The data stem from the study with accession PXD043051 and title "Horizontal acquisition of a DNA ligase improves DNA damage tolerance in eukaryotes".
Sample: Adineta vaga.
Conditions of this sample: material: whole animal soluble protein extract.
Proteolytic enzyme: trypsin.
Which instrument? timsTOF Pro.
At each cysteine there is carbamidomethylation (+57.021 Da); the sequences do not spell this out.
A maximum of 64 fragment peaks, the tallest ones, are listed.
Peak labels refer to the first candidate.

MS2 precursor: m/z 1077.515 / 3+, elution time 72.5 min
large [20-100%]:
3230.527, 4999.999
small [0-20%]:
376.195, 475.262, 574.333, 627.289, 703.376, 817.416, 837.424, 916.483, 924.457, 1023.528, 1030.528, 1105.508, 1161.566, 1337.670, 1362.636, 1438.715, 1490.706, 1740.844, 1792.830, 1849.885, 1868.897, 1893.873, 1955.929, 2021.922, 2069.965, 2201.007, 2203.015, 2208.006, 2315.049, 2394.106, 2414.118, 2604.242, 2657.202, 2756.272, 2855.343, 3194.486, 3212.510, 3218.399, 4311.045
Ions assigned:
376.195,y(3)
475.262,y(4)
574.333,y(5)
703.376,y(6)
817.416,y(7)
916.483,y(8)
1030.528,y(9)
1161.566,y(10)
1362.636,y(12)
1490.706,y(13)
1792.830,y(17)
1893.873,y(18)
2021.922,y(19)
2208.006,y(20)
2394.106,y(22)
2604.242,y(24)
627.289,b(5)
837.424,b(7)
924.457,b(8)
1023.528,b(9)
1337.670,b(11)
1438.715,b(12)
1740.844,b(16)
1868.897,b(17)
1955.929,b(18)
2069.965,b(19)
2201.007,b(20)
2315.049,b(21)
2414.118,b(22)
2657.202,b(24)
2756.272,b(25)
2855.343,b(26)
3230.527,parent
Best match: LNDHFPLSVWQTGSGTQSNMNVNEVVSNR
Match probability: 99%
Share of listed intensity explained: 56%
Bonds covered: 18 of 28
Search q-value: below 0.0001
Protein match: fumarate hydratase (EDS130_LOCUS11075, A0A814BAS8)
Position in protein: 133-161
Neutral mass: 3229.523 Da